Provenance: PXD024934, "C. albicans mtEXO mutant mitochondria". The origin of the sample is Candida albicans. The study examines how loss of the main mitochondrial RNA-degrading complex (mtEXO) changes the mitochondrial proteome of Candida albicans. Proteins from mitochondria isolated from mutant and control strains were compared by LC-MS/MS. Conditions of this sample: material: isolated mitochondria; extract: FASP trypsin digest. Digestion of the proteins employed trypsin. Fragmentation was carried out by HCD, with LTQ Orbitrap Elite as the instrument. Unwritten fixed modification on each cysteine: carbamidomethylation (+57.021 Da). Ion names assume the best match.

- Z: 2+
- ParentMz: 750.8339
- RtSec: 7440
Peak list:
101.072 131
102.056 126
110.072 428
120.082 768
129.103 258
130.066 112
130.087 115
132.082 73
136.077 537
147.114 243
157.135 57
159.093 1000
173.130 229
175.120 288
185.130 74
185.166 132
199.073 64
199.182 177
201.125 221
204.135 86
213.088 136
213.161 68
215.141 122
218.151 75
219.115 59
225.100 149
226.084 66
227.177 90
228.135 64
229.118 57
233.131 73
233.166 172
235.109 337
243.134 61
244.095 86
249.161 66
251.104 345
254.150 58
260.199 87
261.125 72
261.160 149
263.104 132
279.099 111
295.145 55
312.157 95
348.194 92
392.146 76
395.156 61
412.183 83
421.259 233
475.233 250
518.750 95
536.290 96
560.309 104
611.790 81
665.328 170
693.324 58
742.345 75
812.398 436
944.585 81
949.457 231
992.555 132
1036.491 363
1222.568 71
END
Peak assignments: 159.093: imm. W, 120.082: imm. F, 136.077: imm. Y, 812.398: y6, 110.072: imm. H, 1036.491: y8, 251.104: a2, 235.109: DF-CO internal, 175.120: y1, 475.233: y7^2, 421.259: y3, 949.457: y7, 665.328: y5, 225.100: SH internal, 263.104: DF internal, 102.056: imm. E, 279.099: b2, 536.290: y4, 518.750: y8^2, 611.790: y9^2, 392.146: FED internal, 1222.568: y9, 693.324: y10^2
Peptide: DYWSHFEDFVR - confident
Formula: C71H89N17O20 | Theoretical neutral mass: 1499.6470 Da | Share of listed intensity explained: 60% | Bonds covered: 9 of 10 | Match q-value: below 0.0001 | Protein match: Endonuclease (CAALFM_C500280CA, Q5A4X9) | Organism: Candida albicans | Measured neutral mass: 1499.653 Da | Stretches of unproven order: F9-V10